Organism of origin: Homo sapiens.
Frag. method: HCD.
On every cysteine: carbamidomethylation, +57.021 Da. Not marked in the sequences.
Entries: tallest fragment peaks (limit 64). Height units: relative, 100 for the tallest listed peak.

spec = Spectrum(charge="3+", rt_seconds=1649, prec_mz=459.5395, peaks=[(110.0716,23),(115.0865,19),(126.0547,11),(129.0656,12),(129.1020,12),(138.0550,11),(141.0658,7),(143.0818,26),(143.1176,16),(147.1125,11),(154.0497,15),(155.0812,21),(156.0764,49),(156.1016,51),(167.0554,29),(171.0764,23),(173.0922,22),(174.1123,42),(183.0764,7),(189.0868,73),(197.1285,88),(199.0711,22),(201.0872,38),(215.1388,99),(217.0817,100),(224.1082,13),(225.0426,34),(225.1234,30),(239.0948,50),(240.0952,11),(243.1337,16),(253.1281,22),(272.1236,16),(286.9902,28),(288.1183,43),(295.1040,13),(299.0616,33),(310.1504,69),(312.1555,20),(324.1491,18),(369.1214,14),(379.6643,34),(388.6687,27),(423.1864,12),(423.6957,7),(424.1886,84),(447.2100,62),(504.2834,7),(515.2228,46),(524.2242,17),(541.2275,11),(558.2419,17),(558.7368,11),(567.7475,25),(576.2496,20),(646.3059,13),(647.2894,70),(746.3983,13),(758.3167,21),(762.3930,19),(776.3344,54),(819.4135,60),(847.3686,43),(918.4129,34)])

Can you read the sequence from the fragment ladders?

The uncharged mass of the precursor at m/z 459.5395 (3+) is 1375.597 Da.

We read the y series from the C-terminus, starting from water plus a proton (19.018):
y1 156.0764: +137.0586 = H
y2 253.1281: +97.0517 = P
y3 310.1504: +57.0223 = G
y4 447.2100: +137.0596 = H
y5 576.2496: +129.0396 = a gap consistent with E
y6 647.2894: +71.0398 = A
y7 776.3344: +129.0450 = E
y8 847.3686: +71.0342 = A
y9 918.4129: +71.0443 = A
End of the y ladder to MH+: 458.19 = an unassigned stretch

Sequence with mass gaps: {458.19}AAEA{129.0396}HGPH.

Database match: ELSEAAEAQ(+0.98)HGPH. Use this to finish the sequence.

458.19: ELSE, 458.201 by calculation
129.0396: Q(+0.98), 129.043 by calculation
Peptide mass: 1375.600 Da (calculated).

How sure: very high
Peak annotations: 110.0716 = imm. H, 115.0865 = internal AA-CO, 143.0818 = internal AA, 155.0812 = internal GP, 156.0764 = y1, 173.0922 = internal EA-CO, 183.0764 = internal EA-H2O, 189.0868 = internal SE-CO, 199.0711 = internal SE-H2O, 201.0872 = internal EA, 215.1388 = a2, 217.0817 = internal SE, 224.1082 = y4++, 225.1234 = b2-H2O, 243.1337 = b2, 253.1281 = y2, 272.1236 = internal EAA, 288.1183 = internal SEA, 310.1504 = y3, 312.1555 = b3-H2O, 324.1491 = y6++, 379.6643 = y7-H2O++, 388.6687 = y7++, 424.1886 = y8++, 447.2100 = y4, 515.2228 = y10-H2O++, 524.2242 = y10++, 558.7368 = y11-H2O++, 567.7475 = y11++, 576.2496 = y5, 647.2894 = y6, 758.3167 = y7-H2O, 776.3344 = y7, 847.3686 = y8, 918.4129 = y9